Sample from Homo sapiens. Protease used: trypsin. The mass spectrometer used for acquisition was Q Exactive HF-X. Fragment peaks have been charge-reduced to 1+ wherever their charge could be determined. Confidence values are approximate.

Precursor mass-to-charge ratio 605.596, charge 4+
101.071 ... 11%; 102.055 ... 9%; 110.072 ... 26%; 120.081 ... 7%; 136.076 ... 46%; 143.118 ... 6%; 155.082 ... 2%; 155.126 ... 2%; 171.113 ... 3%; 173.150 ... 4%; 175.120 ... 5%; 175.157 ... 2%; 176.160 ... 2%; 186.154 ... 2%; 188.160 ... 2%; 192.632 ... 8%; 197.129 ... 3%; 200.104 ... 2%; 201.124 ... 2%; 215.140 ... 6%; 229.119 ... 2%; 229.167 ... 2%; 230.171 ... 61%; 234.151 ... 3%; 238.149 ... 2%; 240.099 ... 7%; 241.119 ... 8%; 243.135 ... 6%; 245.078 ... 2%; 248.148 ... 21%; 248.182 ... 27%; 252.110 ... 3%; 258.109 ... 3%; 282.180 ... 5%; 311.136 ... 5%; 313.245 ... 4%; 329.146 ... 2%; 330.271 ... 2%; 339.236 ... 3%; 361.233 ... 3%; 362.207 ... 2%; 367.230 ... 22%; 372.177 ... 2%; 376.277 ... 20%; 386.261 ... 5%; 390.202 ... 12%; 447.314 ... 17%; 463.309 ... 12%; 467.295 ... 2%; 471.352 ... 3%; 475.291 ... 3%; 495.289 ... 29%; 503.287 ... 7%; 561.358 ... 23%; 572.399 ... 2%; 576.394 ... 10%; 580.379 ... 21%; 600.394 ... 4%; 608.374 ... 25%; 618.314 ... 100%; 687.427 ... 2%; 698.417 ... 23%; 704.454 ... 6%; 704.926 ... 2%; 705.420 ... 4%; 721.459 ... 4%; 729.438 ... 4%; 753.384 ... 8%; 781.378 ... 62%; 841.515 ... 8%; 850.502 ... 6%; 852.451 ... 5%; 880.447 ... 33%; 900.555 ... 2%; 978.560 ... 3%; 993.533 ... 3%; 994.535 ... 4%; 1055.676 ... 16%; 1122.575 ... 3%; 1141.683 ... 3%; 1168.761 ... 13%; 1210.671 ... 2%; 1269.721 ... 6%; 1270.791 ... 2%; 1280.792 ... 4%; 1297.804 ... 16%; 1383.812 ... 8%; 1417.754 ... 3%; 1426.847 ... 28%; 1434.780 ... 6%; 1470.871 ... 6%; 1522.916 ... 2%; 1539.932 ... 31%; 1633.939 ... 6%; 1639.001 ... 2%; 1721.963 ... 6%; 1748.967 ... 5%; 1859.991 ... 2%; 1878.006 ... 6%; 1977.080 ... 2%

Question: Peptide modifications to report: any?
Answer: Yes, modified as follows: a TMT 6/10/11-plex tag on the N-terminus, carbamidomethylation on C1, a TMT 6/10/11-plex tag on K10 and a TMT 6/10/11-plex tag on K14.

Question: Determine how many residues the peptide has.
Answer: Its length is 14 residues.

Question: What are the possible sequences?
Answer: (+229.16)-C(+57.02)LDYVLEELK(+229.16)HNAK(+229.16) (very high, 99%)

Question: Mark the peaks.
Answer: 618.314 -> b3 | 781.378 -> b4 | 230.171 -> tag ion | 136.076 -> immonium Y | 880.447 -> b5 | 1539.932 -> y9 | 1426.847 -> y8 | 110.072 -> immonium H | 698.417 -> y4 | 561.358 -> y3 | 376.277 -> y1 | 447.314 -> y2 | 1297.804 -> y7 | 1055.676 -> y5 | 1168.761 -> y6 | 390.202 -> b1 | 102.055 -> immonium E | 753.384 -> a4 | 503.287 -> b2 | 243.135 -> internal-LE | 215.140 -> internal-LE-CO | 1721.963 -> b10 | 852.451 -> a5 | 729.438 -> internal-EELK(+229.16) | 600.394 -> internal-ELK(+229.16) | 705.420 -> y8-NH3++ | 1122.575 -> b7 | 471.352 -> internal-LK(+229.16) | 475.291 -> a2 | 252.110 -> internal-HN | 993.533 -> b6 | 362.207 -> a1 | 704.926 -> y8-H2O++ | 1639.001 -> y10 | 372.177 -> internal-LEE | 229.119 -> internal-LD | 201.124 -> internal-LD-CO | 1522.916 -> y9-NH3